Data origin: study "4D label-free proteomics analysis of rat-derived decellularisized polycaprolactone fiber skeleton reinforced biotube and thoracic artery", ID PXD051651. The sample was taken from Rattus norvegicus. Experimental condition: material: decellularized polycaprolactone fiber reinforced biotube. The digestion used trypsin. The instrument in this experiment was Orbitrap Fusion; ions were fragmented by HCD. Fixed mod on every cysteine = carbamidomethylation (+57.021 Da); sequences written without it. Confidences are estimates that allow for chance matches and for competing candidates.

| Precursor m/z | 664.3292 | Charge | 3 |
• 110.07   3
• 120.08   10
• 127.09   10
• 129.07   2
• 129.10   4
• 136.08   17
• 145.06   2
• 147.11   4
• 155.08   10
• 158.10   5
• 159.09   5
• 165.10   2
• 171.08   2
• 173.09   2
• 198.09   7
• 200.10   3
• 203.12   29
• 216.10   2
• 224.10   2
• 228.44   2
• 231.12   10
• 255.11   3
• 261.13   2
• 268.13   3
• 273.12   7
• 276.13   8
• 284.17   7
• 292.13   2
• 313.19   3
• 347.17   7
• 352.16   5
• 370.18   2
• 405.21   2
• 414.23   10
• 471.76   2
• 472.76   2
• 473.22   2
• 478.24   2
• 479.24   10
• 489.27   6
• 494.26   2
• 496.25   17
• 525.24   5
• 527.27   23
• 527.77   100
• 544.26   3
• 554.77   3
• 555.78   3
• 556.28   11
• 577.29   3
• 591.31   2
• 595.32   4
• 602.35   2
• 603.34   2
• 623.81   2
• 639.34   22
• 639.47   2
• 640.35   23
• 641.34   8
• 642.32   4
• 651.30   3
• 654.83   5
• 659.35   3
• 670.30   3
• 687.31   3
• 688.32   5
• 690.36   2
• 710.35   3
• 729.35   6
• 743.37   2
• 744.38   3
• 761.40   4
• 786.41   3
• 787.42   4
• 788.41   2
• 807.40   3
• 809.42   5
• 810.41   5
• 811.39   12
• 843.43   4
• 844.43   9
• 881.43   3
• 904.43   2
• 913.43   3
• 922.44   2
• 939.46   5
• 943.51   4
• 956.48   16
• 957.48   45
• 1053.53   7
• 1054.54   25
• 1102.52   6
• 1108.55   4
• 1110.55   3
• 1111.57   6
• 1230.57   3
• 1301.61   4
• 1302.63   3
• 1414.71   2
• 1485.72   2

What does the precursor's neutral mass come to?
The expression (m/z − 1.00728) × 3 evaluates to 1989.966 Da.

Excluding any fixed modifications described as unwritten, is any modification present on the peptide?
None.

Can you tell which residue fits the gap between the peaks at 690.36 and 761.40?
Measured gap 71.04 versus residue mass 71.04: a match to alanine (A).

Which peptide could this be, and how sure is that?
MVFQALAQYQTDVPDHK (99%)

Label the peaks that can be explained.
y1 147.11, y2 284.17, y3++ 200.10, y4 496.25, y5 595.32, y6 710.35, y7 811.39, y8 939.46, y9 1102.52, y10 1230.57, y11 1301.61, y13 1485.72, y13++ 743.37, y14++ 807.40, b2 231.12, b6 690.36, b7 761.40, y1-H2O 129.10, y4-H2O 478.24, b7-NH3 744.38, a2 203.12, QAL internal 313.19, FQA internal 347.17, immonium H 110.07, immonium F 120.08, immonium Y 136.08

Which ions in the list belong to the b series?
b2, b6 and b7.